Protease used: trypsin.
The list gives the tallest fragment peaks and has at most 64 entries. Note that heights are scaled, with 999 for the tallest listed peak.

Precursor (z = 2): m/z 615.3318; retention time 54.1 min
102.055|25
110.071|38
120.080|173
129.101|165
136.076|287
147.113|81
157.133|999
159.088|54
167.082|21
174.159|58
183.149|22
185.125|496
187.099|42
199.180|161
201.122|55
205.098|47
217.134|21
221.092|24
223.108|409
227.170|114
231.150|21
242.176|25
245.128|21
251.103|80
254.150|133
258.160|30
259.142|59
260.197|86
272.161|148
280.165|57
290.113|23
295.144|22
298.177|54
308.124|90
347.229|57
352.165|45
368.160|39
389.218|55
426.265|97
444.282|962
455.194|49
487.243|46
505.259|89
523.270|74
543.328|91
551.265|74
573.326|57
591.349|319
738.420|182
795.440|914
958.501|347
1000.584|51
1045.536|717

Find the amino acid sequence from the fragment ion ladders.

With a charge of 2+, the precursor at m/z 615.3318 amounts to 1228.649 Da as a neutral molecule.

For the y series, read from the C-terminus and start from water plus a proton (19.018):
y1 147.113: +128.095 = K
y2 260.197: +113.084 = L/I
y3 347.229: +87.032 = S
y4 444.282: +97.053 = P
y5 591.349: +147.067 = F
y6 738.420: +147.071 = F
y7 795.440: +57.020 = G
y8 958.501: +163.061 = Y
y9 1045.536: +87.035 = S
Final y -> MH+: 184.12 = a gap, perhaps A + L/I

These steps get as far as [184.12 Da]SYGFFPSLK, leaving the gaps open. Read L as L or I.

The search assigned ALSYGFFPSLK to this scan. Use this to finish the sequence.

Gap 184.12 -> AL (184.121)
Its calculated mass is 1228.649 Da, and the precursor gives 1228.649.

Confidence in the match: secure
Fragment matches: 147.113 y(1) +K, 260.197 y(2) +L, 347.229 y(3) +S, 444.282 y(4) +P, 591.349 y(5) +F, 738.420 y(6) +F, 795.440 y(7) +G, 958.501 y(8) +Y, 1045.536 y(9) +S, 523.270 y(9)(2+), 272.161 b(3) +ALS, 129.101 y(1)-H2O, 389.218 y(7)-H2O(2+), 254.150 b(3)-H2O, 157.133 a(2), 201.122 internal-LS, 205.098 internal-GF, 217.134 internal-FP-CO, 221.092 internal-YG, 223.108 internal-SY-CO, 245.128 internal-FP, 251.103 internal-SY, 280.165 internal-PSL-H2O, 290.113 internal-SYG-H2O, 295.144 internal-FF, 298.177 internal-PSL, 308.124 internal-SYG, 352.165 internal-GFF, 368.160 internal-YGF, 455.194 internal-SYGF, 120.080 imm. F, 136.076 imm. Y